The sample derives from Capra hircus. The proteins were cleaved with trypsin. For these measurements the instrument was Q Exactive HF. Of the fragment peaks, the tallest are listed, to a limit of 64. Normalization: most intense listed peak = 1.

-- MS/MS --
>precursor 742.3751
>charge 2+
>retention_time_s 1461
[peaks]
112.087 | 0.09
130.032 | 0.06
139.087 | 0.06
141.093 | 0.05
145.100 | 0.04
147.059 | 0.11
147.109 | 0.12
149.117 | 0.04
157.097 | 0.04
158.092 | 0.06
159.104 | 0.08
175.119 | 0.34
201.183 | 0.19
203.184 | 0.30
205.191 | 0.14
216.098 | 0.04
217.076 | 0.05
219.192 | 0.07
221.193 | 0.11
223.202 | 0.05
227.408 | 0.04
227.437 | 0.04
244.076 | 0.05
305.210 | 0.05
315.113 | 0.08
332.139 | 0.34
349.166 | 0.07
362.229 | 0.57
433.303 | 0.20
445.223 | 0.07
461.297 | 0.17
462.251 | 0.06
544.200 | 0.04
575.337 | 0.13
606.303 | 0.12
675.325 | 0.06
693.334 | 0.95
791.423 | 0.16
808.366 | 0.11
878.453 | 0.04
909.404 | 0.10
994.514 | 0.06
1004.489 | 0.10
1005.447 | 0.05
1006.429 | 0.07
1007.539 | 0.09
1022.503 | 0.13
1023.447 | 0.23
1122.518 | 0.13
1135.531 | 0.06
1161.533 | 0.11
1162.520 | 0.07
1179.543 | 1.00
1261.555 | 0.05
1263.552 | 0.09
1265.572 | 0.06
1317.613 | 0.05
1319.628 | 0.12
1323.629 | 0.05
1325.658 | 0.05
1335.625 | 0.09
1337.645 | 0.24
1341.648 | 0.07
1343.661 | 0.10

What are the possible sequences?
- (itraq8)-GVNTDSGSIC(pam)R - high

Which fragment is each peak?
y1+ at 175.119 | y2+ at 349.166 | y3+ at 462.251 | y5+ at 606.303 | y6+ at 693.334 | y7+ at 808.366 | y8+ at 909.404 | y9+ at 1023.447 | y10+ at 1122.518 | b1+ at 362.229 | b2+ at 461.297 | b3+ at 575.337 | b5+ at 791.423 | b6+ at 878.453 | b8+ at 1022.503 | y1-NH3+ at 158.092 | y2-NH3+ at 332.139 | y3-NH3+ at 445.223 | y6-H2O+ at 675.325 | y9-H2O+ at 1005.447 | y9-NH3+ at 1006.429 | b8-H2O+ at 1004.489 | a2+ at 433.303 | a8+ at 994.514 | NT internal at 216.098 | R-NH3 immonium at 112.087 | intact tag at 305.210

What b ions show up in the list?
b1, b2, b3, b5, b6 and b8.

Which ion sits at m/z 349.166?
What appears at m/z 349.166 is y2+, namely the last 2 residues (CR), charge 1+.

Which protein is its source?
Xaa-Pro dipeptidase (PEPD, A0A452ES46), residues 149 to 159 (other genes whose proteins hold it: 2).